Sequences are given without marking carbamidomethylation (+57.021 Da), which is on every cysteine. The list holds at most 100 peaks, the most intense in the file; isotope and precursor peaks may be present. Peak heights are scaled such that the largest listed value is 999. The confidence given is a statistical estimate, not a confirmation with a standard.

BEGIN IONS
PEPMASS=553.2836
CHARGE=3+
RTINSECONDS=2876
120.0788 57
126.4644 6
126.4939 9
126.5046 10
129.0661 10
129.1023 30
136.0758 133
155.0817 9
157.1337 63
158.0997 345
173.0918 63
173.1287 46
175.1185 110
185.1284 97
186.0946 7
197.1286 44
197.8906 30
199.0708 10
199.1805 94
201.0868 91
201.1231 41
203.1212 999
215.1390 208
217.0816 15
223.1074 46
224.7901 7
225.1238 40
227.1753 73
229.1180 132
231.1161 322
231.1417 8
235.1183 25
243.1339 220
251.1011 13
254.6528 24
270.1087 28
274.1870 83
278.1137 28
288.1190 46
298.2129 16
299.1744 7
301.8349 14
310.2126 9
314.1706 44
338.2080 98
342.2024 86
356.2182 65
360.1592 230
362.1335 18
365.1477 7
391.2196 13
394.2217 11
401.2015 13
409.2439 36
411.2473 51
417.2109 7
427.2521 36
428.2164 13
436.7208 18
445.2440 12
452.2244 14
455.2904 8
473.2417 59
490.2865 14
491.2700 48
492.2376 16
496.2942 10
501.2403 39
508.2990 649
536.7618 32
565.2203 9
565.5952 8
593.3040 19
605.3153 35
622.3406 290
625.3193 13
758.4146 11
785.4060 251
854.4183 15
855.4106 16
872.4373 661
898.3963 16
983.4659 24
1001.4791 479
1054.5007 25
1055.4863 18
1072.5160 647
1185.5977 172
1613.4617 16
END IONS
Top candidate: MVELLAESYNPHVR
P(correct): 99%
Close rivals: none in contention
Modifications: none
Explained intensity: 90%
Stretches of unproven order: M1-V2
Explained peaks:
136.0758,imm Y
157.1337,int LA-CO
173.0918,int AE-CO
175.1185,y1
185.1284,int LA
199.0708,int ES-H2O
199.1805,int LL-CO
201.0868,int AE
201.1231,int VE-CO
203.1212,a2
215.1390,int EL-CO
217.0816,int ES
223.1074,int SY-CO
225.1238,int EL-H2O
227.1753,int LL
229.1180,int VE
231.1161,b2
235.1183,int PH
243.1339,int EL
251.1011,int SY
254.6528,y4(2+)
270.1087,int AES-H2O
274.1870,y2
278.1137,int YN
288.1190,int AES
298.2129,int LLA
314.1706,int LAE
338.2080,int ELL-H2O
342.2024,int VEL
356.2182,int ELL
360.1592,b3
365.1477,int SYN
394.2217,y3-NH3
401.2015,int LAES
411.2473,y3
427.2521,int ELLA
436.7208,y7(2+)
445.2440,a4
473.2417,b4
490.2865,y4-H2O
491.2700,y4-NH3
492.2376,y8-H2O(2+)
501.2403,y8(2+)
508.2990,y4
536.7618,y9(2+)
593.3040,y10(2+)
605.3153,y5-NH3
622.3406,y5
785.4060,y6
854.4183,y7-H2O
855.4106,y7-NH3
872.4373,y7
983.4659,y8-H2O
1001.4791,y8
1054.5007,y9-H2O
1055.4863,y9-NH3
1072.5160,y9
1185.5977,y10

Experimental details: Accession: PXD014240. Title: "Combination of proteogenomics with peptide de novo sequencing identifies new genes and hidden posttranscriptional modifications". Taxon: Sordaria macrospora. Recorded for this sample: strain: R19027 (wild type); genotype: wild type; genome: PRJNA391581; material: mycelium; time: 7 days; medium: BMM liquid medium; method: trypsin digestion, pH 8. Peptides were generated by digestion with trypsin.